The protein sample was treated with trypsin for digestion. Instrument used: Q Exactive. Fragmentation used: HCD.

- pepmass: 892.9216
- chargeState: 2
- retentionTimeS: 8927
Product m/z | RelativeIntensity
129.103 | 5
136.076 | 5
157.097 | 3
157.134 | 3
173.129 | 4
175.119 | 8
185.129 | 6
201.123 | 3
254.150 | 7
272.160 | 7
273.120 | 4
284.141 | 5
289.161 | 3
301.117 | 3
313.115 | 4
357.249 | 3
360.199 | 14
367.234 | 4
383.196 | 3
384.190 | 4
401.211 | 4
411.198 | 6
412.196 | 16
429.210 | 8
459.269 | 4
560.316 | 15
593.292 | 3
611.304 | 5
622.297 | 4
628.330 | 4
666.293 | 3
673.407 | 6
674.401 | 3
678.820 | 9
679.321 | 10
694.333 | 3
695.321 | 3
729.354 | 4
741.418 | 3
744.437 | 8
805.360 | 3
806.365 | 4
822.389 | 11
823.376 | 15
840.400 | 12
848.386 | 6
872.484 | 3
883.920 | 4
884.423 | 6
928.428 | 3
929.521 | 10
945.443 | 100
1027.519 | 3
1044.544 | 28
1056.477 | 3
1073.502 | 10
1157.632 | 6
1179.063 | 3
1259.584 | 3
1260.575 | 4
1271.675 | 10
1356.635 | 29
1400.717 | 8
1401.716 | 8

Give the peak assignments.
{"175.119": "y1", "622.297": "y5", "848.386": "y7", "945.443": "y8", "1073.502": "y9", "1259.584": "y10", "1356.635": "y11", "678.820": "y11(2+)", "157.097": "b2", "429.210": "b5", "840.400": "b8", "1056.477": "y9-NH3", "806.365": "y14-NH3(2+)", "411.198": "b5-H2O", "694.333": "b7-H2O", "695.321": "b7-NH3", "822.389": "b8-H2O", "823.376": "b8-NH3", "129.103": "a2", "401.211": "a5", "883.920": "parent-H2O(2+)", "273.120": "int(GNT)", "284.141": "int(PW)", "412.196": "int(PWQ)", "679.321": "y11(2+)+i", "884.423": "parent-H2O(2+)+i"}

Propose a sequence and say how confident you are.
GVGNTPWQPPESSWSR - 99%

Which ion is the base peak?
At m/z 945.443 the ion is y8, which denotes the last 8 residues (PPESSWSR), charge 1+.

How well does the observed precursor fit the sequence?
The m/z calculates to 892.9212, so the error is +0.5 ppm.